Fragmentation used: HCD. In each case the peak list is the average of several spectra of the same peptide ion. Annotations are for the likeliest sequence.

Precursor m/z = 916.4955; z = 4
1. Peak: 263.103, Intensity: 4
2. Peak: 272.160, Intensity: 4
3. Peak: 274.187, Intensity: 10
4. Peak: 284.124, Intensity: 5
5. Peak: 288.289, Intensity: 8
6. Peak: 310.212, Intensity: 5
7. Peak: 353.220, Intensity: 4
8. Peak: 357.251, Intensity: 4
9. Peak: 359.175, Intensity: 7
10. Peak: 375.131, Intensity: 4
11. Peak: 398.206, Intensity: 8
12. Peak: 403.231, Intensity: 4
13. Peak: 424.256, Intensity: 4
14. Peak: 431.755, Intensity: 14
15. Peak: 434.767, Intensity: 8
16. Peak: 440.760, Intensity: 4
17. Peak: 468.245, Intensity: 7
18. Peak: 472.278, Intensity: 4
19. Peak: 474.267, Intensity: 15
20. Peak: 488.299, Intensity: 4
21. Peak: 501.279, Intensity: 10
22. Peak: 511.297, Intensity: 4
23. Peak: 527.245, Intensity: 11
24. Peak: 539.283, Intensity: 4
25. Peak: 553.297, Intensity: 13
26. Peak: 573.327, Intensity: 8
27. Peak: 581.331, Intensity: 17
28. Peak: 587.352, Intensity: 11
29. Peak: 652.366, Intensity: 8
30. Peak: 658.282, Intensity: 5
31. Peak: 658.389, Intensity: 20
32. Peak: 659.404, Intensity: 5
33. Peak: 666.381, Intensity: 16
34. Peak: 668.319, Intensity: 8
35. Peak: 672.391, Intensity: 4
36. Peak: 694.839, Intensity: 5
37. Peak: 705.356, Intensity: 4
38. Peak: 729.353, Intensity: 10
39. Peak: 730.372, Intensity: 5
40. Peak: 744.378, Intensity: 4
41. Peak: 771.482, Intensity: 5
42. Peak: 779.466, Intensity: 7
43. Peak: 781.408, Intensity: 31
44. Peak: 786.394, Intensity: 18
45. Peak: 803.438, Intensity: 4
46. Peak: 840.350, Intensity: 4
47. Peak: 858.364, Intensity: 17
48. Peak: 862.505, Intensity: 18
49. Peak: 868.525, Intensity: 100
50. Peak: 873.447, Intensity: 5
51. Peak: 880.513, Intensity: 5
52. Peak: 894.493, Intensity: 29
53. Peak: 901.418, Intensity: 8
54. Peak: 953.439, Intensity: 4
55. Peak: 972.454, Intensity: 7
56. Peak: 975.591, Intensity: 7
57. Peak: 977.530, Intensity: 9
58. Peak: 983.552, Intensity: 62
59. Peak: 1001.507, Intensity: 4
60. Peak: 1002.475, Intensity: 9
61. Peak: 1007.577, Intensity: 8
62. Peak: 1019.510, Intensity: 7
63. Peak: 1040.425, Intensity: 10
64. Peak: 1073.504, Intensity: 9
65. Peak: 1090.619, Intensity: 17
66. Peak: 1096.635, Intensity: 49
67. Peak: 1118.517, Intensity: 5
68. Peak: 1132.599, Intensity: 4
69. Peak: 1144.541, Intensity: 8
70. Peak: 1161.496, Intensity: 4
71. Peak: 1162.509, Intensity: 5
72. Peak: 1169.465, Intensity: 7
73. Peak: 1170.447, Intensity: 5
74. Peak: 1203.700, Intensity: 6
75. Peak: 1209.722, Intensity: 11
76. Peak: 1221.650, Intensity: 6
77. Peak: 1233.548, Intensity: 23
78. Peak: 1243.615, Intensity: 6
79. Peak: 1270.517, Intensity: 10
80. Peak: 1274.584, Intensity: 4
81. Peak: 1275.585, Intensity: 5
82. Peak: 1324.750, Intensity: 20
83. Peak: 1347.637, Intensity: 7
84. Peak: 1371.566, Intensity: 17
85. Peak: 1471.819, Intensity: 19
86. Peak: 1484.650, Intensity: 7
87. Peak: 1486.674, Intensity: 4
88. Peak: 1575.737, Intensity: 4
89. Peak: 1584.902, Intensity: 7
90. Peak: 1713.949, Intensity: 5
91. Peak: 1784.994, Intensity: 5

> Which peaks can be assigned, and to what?
274.187 = y2, 403.231 = y3, 474.267 = y4, 587.352 = y5, 658.389 = y6, 868.525 = y8, 434.767 = y8 2+, 983.552 = y9, 1096.635 = y10, 1209.722 = y11, 1324.750 = y12, 1471.819 = y13, 1584.902 = y14, 1713.949 = y15, 1784.994 = y16, 581.331 = b6, 652.366 = b7, 781.408 = b8, 894.493 = b9, 1007.577 = b10, 1090.619 = b11-H2O, 1203.700 = b12-H2O, 1221.650 = precursor 3+, 263.103 = internal-FD, 284.124 = internal-DPA, 353.220 = internal-PALA, 375.131 = internal-NEM, 398.206 = internal-PSVN, 424.256 = internal-PALAA, 527.245 = internal-PSVNE, 553.297 = internal-PALAAE, 658.282 = internal-PSVNEM, 659.404 = y6 isotope

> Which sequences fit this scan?
IDPALAAEILTLPSVNEMAELFDIIDPIAIAEVR [high, 99%]

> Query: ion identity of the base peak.
m/z 868.525 is labelled y8, which refers to the last 8 residues (PIAIAEVR), charge 1+.